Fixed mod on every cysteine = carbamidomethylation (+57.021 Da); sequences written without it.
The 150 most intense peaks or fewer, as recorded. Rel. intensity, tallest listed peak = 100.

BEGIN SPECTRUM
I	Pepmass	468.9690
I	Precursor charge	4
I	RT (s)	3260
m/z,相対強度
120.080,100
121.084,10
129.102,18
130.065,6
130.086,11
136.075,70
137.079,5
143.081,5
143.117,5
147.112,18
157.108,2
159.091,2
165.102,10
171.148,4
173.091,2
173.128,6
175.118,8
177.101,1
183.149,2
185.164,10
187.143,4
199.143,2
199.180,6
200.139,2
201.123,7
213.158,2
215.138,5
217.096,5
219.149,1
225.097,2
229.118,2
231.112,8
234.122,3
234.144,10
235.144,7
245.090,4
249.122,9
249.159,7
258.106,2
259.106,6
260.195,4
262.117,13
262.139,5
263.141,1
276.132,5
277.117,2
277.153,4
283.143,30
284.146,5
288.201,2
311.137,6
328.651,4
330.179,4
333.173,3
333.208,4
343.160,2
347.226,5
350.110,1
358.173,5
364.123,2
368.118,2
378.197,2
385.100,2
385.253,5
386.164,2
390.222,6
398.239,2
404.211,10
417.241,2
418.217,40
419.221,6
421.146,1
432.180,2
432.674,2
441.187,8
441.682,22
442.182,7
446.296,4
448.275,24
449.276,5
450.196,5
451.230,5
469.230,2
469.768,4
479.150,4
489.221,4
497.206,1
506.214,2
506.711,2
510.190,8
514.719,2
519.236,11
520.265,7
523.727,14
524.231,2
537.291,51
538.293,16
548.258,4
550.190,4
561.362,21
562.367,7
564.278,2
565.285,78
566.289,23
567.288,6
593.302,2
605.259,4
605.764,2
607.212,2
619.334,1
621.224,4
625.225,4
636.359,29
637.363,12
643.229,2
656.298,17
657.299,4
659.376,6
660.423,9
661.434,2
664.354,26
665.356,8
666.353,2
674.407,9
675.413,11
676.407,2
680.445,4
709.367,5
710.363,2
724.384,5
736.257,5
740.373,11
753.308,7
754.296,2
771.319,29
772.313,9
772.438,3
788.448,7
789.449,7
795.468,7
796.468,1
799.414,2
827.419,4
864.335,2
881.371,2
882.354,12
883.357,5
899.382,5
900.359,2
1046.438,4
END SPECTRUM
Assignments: 147.112 -> y1+, 262.139 -> y2+, 333.173 -> y3+, 404.211 -> y4+, 519.236 -> y5+, 656.298 -> y6+, 328.651 -> y6++, 771.319 -> y7+, 386.164 -> y7++, 899.382 -> y8+, 450.196 -> y8++, 1046.438 -> y9+, 523.727 -> y9++, 605.259 -> y10++, 418.217 -> b4+, 565.285 -> b5+, 283.143 -> b5++, 664.354 -> b6+, 827.419 -> b7+, 129.102 -> y1-H2O+, 130.086 -> y1-NH3+, 753.308 -> y7-H2O+, 754.296 -> y7-NH3+, 881.371 -> y8-H2O+, 882.354 -> y8-NH3+, 441.187 -> y8-H2O++, 441.682 -> y8-NH3++, 514.719 -> y9-H2O++, 548.258 -> b5-NH3+, 390.222 -> a4+, 537.291 -> a5+, 636.359 -> a6+, 143.081 -> AA internal, 258.106 -> DAA internal, 262.117 -> GFG internal, 276.132 -> FQ internal, 311.137 -> YF internal, 368.118 -> N(+0.98)HD internal, 451.230 -> FGFV internal, 120.080 -> Imm-F, 136.075 -> Imm-Y, 121.084 -> Imm-F iso1, 137.079 -> Imm-Y iso1, 263.141 -> y2+ iso1, 419.221 -> b4+ iso1, 442.182 -> y8-NH3++ iso1, 524.231 -> y9++ iso1, 538.293 -> a5+ iso1, 566.289 -> b5+ iso1, 567.288 -> b5+ iso2, 605.764 -> y10++ iso1, 637.363 -> a6+ iso1, 657.299 -> y6+ iso1, 665.356 -> b6+ iso1, 883.357 -> y8-NH3+ iso1
Peptide: RGFGFVYFQN(+0.98)HDAADK, probability 0.98
Theoretical neutral mass: 1871.8591 Da | Mass error: -6.5 ppm | Intensity explained: 65% | Residues the ladder does not order: R1-G4

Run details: Sample organism: Homo sapiens. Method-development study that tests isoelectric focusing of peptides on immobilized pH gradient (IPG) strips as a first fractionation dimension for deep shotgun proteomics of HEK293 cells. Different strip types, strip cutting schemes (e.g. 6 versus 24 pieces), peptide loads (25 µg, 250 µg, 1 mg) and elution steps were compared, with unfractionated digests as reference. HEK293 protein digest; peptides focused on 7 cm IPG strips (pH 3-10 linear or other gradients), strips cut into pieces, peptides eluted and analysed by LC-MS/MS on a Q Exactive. Experimental condition: run type: fraction series; strain: HEK293; material: cells; dose: 1 mg peptide; fraction: 03. Proteolytic enzyme: trypsin. Dissociation method: HCD.